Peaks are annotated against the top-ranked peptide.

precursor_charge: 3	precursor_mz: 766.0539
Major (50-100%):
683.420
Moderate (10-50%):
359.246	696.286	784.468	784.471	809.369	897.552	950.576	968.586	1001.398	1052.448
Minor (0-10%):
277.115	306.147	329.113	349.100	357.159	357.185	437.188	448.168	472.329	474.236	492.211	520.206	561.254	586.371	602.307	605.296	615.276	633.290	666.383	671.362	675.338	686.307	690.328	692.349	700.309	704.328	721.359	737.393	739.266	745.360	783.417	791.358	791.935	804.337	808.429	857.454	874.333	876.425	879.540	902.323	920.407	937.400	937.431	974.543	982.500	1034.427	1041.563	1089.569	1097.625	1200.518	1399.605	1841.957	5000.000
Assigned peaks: b3 (306.147), GMC(+57.02) internal (349.100), y3 (359.246), b4 (437.188), GMC(+57.02)V internal (448.168), y4 (472.329), QDFE internal (520.206), y5 (586.371), y6-NH3 (666.383), y12-H2O++ (671.362), y6 (683.420), b6 (696.286), y7 (784.468), b7-H2O (791.358), y14-H2O++ (791.935), b7 (809.369), y8-H2O (879.540), y8 (897.552), b8-NH3 (920.407), b8 (937.431), y9-H2O (950.576), y9 (968.586), b9-H2O (1034.427), b9 (1052.448), y10 (1097.625), b12 (1399.605), y16-H2O (1841.957)
Match: TFGMC(+57.02)VLQDFEALTPNLLAR (confidence 99%)
Modifications: carbamidomethylation on C5 | Formula: C102H162N26O30S2 | Monoisotopic mass: 2295.1392 Da | Explained intensity: 67% | Cleavages seen: 14 of 19 | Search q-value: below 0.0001

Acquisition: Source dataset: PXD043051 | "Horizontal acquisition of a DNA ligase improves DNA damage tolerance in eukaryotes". The sample derives from Adineta vaga. Experimental condition: material: whole animal soluble protein extract. The proteins were cleaved with trypsin. MS used: timsTOF Pro.